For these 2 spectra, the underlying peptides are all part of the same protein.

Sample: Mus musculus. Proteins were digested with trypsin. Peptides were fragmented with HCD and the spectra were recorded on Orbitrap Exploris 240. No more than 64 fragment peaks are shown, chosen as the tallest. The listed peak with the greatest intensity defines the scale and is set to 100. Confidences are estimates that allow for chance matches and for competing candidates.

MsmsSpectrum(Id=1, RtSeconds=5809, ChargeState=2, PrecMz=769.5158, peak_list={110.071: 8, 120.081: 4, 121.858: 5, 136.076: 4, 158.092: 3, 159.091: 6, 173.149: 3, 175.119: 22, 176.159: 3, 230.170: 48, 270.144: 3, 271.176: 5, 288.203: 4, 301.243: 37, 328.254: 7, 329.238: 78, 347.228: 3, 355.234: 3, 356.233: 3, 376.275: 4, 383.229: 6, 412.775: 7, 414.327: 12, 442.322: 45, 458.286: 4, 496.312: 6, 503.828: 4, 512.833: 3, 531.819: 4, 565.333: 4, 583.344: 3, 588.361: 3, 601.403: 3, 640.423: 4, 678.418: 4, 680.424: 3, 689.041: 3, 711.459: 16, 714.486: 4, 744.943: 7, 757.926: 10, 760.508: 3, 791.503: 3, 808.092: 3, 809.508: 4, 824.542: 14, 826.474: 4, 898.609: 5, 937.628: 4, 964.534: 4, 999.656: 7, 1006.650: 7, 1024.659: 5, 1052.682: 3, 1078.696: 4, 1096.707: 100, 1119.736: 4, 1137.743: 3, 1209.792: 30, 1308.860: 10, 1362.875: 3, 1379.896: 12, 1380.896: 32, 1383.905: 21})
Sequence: (+229.16)-VIPTALLSLLLR
Certainty: near certain
Fragment annotation: y1-NH3 158.09, y1 175.12, tag ion 230.17, internal-PTA 270.14, y2-NH3 271.18, y2 288.20, a1 301.24, b1 329.24, internal-IPTA 383.23, a2 414.33, b2 442.32, internal-PTALL 496.31, internal-PTALLS 583.34, y5 601.40, b4 640.42, b5 711.46, y6 714.49, parent-H2O^2 760.51, b6 824.54, y8 898.61, b7 937.63, y9 999.66, b8-H2O 1006.65, b8 1024.66, y10-H2O 1078.70, y10 1096.71, b9-H2O 1119.74, b9 1137.74, y11 1209.79

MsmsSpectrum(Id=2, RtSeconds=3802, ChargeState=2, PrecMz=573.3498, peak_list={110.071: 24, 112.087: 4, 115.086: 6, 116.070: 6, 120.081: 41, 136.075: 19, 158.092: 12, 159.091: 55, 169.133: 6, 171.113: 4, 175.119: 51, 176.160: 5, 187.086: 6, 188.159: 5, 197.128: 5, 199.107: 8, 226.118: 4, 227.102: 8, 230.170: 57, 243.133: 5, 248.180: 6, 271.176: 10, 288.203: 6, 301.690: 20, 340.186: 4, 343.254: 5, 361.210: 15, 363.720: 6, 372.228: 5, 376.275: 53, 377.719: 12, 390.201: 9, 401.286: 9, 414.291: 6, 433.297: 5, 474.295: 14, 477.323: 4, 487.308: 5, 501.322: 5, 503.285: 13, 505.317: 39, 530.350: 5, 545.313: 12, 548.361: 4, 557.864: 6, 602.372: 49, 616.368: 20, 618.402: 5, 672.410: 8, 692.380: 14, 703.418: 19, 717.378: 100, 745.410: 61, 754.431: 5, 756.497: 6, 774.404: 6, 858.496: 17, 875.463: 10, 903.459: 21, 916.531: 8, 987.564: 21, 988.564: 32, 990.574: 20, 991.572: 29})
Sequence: (+229.16)-C(+57.02)LLEILR
Certainty: near certain
Fragment annotation: immonium R-NH3 112.09, y1-NH3 158.09, y1 175.12, tag ion 230.17, y2-NH3 271.18, y2 288.20, b1 390.20, y3 401.29, b2 503.29, b3 616.37, b4 745.41, y6 756.50, b5 858.50

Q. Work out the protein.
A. Glucokinase regulatory protein (Gckr, Q91X44).

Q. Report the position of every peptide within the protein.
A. CLLEILR (291-297), VIPTALLSLLLR (570-581).

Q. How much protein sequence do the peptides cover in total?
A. Residue count: 19 covered of 623 total (3%).